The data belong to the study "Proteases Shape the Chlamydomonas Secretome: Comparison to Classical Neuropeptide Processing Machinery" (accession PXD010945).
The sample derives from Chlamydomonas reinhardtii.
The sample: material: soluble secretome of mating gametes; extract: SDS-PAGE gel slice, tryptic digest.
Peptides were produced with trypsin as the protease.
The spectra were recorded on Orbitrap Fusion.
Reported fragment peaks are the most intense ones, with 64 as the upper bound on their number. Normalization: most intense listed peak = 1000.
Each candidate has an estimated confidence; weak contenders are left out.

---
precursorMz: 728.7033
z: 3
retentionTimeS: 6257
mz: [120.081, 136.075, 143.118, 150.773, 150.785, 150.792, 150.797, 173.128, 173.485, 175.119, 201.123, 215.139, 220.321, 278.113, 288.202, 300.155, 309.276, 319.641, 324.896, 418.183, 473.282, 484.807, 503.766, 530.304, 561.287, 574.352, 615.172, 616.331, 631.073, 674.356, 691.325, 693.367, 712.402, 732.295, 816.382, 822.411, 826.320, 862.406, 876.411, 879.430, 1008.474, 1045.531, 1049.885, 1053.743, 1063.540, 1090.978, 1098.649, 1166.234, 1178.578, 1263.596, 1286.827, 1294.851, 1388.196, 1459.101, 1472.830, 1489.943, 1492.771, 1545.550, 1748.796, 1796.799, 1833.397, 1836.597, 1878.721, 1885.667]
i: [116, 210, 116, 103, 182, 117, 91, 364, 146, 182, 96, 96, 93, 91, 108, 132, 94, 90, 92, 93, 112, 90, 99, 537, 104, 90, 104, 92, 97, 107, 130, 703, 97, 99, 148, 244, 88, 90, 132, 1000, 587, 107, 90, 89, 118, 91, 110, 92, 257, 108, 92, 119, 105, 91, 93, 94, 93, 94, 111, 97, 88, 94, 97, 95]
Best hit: SLTNTVYNLGLEGEYGNALR - 0.99
Calculated mass: 2183.0859 Da; Mass error: +1.0 ppm; Share of listed intensity explained: 55%; Bond coverage: 12 of 19; Source protein: Alpha-1,4 glucan phosphorylase (PHOA, Q2VA40); Order not shown by the fragments: S1-L2, T3-V6, Y7-L9, N17-A18
Annotated peaks:
| m/z | ion |
|---|---|
| 879.430 | y8 |
| 693.367 | y6 |
| 1008.474 | y9 |
| 530.304 | y5 |
| 173.128 | a2 |
| 1178.578 | y11 |
| 822.411 | y7 |
| 136.075 | immonium Y |
| 175.119 | y1 |
| 300.155 | int(GLE) |
| 876.411 | b8-17 |
| 1063.540 | b10 |
| 473.282 | y4 |
| 288.202 | y2 |
| 1045.531 | b10-18 |
| 561.287 | y10^2 |
| 215.139 | int(LT) |
| 201.123 | b2 |
| 616.331 | b6 |
| 278.113 | int(YN) |
| 862.406 | y8-17 |